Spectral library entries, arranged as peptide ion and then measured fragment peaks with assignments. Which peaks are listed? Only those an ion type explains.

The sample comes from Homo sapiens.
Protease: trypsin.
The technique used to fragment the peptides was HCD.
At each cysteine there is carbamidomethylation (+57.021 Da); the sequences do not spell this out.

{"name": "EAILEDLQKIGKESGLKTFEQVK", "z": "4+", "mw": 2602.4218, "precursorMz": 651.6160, "mass": [120.081, 129.102, 130.086, 147.113, 173.092, 183.077, 201.087, 246.182, 296.161, 314.172, 358.161, 568.824, 633.345, 683.386, 725.900, 726.398, 751.398, 764.105, 782.452, 846.488, 846.992, 910.531], "h": [23, 100, 33, 47, 41, 18, 37, 16, 11, 13, 33, 14, 12, 21, 26, 40, 33, 54, 14, 22, 29, 12], "annotation": ["imm F", "y1-H2O", "y1-NH3", "y1", "a2", "b2-H2O", "b2", "y2", "b3-H2O", "b3", "int(LED)", "y10^2", "y11^2", "y18^3", "y13^2", "y19^3", "y6", "y20^3", "y14^2", "y15^2", "y15^2 iso1", "y16^2"]}
ID confidence: very strong, 99%

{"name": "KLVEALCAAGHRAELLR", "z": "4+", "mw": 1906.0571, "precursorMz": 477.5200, "mass": [102.055, 110.072, 133.043, 158.092, 175.119, 271.176, 300.155, 401.287, 439.254, 511.796, 523.325, 541.333, 547.317, 601.369, 627.330, 654.414, 783.906], "h": [15, 60, 73, 22, 100, 13, 13, 22, 13, 62, 15, 36, 83, 23, 65, 19, 12], "annotation": ["imm E", "imm H", "imm C(cam)", "y1-NH3", "y1", "b5^2", "int(VEA)", "y3", "y7-NH3^2", "y9^2", "b5-H2O", "b5", "y10^2", "y5", "y11^2", "b6", "y14^2"]}
ID confidence: very strong, 99%